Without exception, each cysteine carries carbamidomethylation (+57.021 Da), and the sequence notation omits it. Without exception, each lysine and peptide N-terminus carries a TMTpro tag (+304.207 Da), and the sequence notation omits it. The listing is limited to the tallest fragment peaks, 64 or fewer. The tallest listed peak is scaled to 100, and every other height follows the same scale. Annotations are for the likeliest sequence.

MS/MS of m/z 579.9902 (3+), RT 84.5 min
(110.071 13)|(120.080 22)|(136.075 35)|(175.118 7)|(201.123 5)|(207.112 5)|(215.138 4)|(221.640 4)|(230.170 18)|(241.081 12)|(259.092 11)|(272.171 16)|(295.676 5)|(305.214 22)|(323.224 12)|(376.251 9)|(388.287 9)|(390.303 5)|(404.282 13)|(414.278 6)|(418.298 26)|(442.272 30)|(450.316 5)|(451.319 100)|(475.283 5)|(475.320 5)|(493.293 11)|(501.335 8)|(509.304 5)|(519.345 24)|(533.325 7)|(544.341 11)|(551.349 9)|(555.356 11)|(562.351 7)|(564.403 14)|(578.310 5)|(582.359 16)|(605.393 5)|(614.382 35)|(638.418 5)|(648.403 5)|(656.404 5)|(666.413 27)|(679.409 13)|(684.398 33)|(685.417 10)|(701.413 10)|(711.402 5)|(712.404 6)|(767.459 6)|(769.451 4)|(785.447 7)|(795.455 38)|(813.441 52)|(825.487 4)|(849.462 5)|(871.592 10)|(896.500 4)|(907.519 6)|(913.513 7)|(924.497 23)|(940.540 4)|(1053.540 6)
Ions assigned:
- y1, 451.32
- y2, 614.38
- y3, 685.42
- b1, 418.30
- b2, 519.35
- b3, 666.41
- b4, 795.46
- b5, 924.50
- b6, 1053.54
- b2-H2O, 501.34
- b3-H2O, 648.40
- a1, 390.30
- a3, 638.42
- a4, 767.46
- a5, 896.50
- internal EE-H2O, 241.08
- internal EE, 259.09
- imm. F, 120.08
- imm. Y, 136.08
- whole tag, 305.21
Proposed sequence: LTFEEEAYK
Est. probability: 99%
Formula: C68[13C]14H126N12[15N]4O24 | Precursor error: +0.3 ppm | Backbone bonds with an ion: 8 of 8 | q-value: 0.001 | Protein: Protein HTATIP2 (Htatip2, Q9Z2G9) | Observed mass: 1736.949 Da | Order not shown by the fragments: none

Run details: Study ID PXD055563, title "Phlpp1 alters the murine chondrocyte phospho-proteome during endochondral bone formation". Sample organism: Mus musculus. Sample details: material: chondrocytes; extract: total protein (unenriched); fraction: 02. For digestion, trypsin was used. Note that the instrument was Orbitrap Fusion Lumos.